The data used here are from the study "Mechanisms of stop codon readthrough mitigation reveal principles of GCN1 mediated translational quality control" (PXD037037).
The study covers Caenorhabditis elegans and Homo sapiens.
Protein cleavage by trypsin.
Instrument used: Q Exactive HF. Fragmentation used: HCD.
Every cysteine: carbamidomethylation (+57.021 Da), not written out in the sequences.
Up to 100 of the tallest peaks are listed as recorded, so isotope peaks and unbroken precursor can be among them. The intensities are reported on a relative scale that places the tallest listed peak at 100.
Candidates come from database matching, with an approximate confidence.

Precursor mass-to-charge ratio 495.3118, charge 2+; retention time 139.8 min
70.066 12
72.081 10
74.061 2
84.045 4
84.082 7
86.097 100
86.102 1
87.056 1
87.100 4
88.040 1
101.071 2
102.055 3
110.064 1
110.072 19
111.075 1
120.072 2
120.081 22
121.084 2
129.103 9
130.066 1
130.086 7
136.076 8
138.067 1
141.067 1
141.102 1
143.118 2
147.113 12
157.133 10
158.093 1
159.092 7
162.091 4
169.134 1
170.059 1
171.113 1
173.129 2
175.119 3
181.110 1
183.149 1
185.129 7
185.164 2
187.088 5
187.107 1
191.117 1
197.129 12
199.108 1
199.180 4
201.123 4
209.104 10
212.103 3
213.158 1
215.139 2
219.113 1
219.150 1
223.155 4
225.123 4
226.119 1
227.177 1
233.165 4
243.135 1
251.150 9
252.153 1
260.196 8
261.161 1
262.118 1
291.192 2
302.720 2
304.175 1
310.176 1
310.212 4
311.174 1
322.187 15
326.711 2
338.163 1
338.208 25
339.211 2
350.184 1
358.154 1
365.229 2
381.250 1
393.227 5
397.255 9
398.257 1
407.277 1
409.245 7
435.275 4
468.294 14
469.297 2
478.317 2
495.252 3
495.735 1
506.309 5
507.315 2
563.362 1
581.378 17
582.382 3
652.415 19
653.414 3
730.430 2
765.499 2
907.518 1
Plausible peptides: {"(pyro)-QLLALAHLK": "secure, 99%"}
Elemental formula: C47H80N12O11 | Calculated mass: 988.6070 Da | Mass error: +2.1 ppm | Explained intensity: 71% | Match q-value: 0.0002 | From protein: beta-N-acetylhexosaminidase (hex-2, G5EFL1) | Position in protein: 279-287 | Order taken from the database: Q1-L2
Labelled peaks:
mz,ion
147.113,y1
260.196,y2
397.255,y3
468.294,y4
581.378,y5
291.192,y5 2+
652.415,y6
326.711,y6 2+
765.499,y7
225.123,b2
338.208,b3
409.245,b4
730.430,b7
129.103,y1-H2O
130.086,y1-NH3
84.045,a1
197.129,a2
310.212,a3
381.250,a4
157.133,int(LA-CO)
181.110,int(AH-CO)
185.129,int(LA)
199.180,int(LL-CO)
209.104,int(AH)
223.155,int(HL-CO)
227.177,int(LL)
251.150,int(HL)
322.187,int(LAH)
393.227,int(ALAH)
435.275,int(LAHL)
84.082,Imm-K-NH3
86.097,Imm-L/I
101.071,Imm-Q
110.072,Imm-H
87.100,Imm-L/I 13C
111.075,Imm-H 13C
252.153,int(HL) 13C
339.211,b3 13C
398.257,y3 13C
469.297,y4 13C
582.382,y5 13C
653.414,y6 13C